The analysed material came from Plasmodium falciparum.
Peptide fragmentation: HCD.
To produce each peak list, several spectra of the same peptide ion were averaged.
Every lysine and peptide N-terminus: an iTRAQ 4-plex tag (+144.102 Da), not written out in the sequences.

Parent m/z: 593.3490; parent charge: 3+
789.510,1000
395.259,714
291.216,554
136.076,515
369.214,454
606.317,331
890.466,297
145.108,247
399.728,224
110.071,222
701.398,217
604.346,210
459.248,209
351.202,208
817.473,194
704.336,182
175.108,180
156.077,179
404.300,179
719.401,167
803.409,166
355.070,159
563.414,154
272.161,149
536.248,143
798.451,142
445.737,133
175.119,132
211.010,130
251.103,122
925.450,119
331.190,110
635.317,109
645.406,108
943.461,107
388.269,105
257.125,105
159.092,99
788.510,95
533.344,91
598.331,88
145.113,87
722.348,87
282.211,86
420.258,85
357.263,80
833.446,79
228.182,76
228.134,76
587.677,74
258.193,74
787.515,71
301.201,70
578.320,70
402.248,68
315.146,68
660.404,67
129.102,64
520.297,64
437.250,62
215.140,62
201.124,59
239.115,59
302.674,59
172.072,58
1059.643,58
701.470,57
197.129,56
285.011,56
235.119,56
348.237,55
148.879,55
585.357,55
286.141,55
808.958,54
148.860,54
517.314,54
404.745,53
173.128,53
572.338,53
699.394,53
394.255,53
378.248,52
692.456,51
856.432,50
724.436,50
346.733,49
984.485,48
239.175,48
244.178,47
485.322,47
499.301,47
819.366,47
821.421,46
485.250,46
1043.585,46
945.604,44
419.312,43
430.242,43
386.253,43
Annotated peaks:
* 789.510 = y4
* 395.259 = y4^2+
* 291.216 = y1
* 606.317 = b3
* 890.466 = b6
* 145.108 = cleaved tag
* 701.398 = b4-H2O
* 459.248 = b2
* 719.401 = b4
* 563.414 = y2
* 331.190 = b1
* 159.092 = imm(W)
* 282.211 = y2^2+
* 833.446 = b5
* 587.677 = precursor-NH3^3+
* 578.320 = a3
* 660.404 = y9^2+
* 1059.643 = y7
* 692.456 = y3
* 724.436 = y10^2+
* 346.733 = y3^2+
* 499.301 = PEK internal
* 945.604 = y6
* 386.253 = y4-H2O^2+
Putative peptide: WQFLNGVPEKK (0.99)
Molecular formula: C76[13C]9H132N19[15N]3O19 | Calculated monoisotopic mass: 1777.0252 Da | Intensity explained: 38% | Backbone bonds with an ion: 10 of 10 | Residues whose order the peaks leave open: none